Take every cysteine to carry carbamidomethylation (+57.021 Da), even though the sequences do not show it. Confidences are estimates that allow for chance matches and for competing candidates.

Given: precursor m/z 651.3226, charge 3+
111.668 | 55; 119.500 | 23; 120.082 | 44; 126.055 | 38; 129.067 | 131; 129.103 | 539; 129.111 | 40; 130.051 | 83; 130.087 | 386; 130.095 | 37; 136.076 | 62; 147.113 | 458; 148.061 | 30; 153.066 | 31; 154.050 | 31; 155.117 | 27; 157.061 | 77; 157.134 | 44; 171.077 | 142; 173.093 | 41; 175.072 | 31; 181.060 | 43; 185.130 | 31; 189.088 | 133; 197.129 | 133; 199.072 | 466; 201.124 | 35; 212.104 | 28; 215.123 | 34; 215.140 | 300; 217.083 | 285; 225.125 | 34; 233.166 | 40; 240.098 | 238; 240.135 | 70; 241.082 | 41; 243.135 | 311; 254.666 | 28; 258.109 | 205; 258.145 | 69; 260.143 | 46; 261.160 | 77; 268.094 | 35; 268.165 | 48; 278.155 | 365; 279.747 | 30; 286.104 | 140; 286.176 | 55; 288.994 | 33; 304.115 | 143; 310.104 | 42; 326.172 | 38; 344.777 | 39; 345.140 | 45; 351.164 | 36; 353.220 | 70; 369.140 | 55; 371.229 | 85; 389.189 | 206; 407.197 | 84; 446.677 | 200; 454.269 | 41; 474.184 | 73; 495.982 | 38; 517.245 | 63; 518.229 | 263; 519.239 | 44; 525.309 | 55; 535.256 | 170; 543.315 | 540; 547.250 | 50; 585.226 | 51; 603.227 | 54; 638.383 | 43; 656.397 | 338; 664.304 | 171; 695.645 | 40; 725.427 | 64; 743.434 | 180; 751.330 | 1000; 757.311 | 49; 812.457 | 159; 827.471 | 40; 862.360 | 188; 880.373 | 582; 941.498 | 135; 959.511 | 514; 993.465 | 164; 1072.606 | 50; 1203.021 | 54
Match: KEITALSSEIESEQEMK
ID confidence: 0.99
Lower-ranked matches: none found
Mass error: +0.2 ppm
Matched intensity: 83%
Source protein: Butyrophilin subfamily 3 member A2 (BTN3A2, P78410)
Order not fixed by the main ion series: K1-E2, T4-A5, S8-E9
Assignments:
129.103 → y1-H2O
130.087 → y1-NH3
147.113 → y1
157.061 → SS-H2O internal
157.134 → AL-CO internal
173.093 → TA internal
175.072 → SS internal
185.130 → AL internal
189.088 → SE-CO internal
197.129 → IT-H2O internal
199.072 → SE-H2O internal
201.124 → LS internal
215.140 → IT internal
217.083 → SE internal
225.125 → EI-H2O internal
240.098 → EQ-H2O internal
240.135 → b2-H2O
243.135 → EI internal
258.109 → EQ internal
258.145 → b2
260.143 → y2-H2O
268.165 → ITA-H2O internal
278.155 → y2
286.104 → SSE-H2O internal
286.176 → ITA internal
304.115 → SSE internal
345.140 → SEQ internal
353.220 → b3-H2O
371.229 → b3
389.189 → y3-H2O
407.197 → y3
454.269 → b4-H2O
474.184 → ESEQ internal
517.245 → y4-H2O
518.229 → y4-NH3
525.309 → b5-H2O
535.256 → y4
543.315 → b5
638.383 → b6-H2O
656.397 → b6
664.304 → y5
725.427 → b7-H2O
743.434 → b7
751.330 → y6
812.457 → b8-H2O
862.360 → y7-H2O
880.373 → y7
941.498 → b9-H2O
959.511 → b9
993.465 → y8
1072.606 → b10

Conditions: The sample was taken from Homo sapiens. The method of fragmentation was HCD.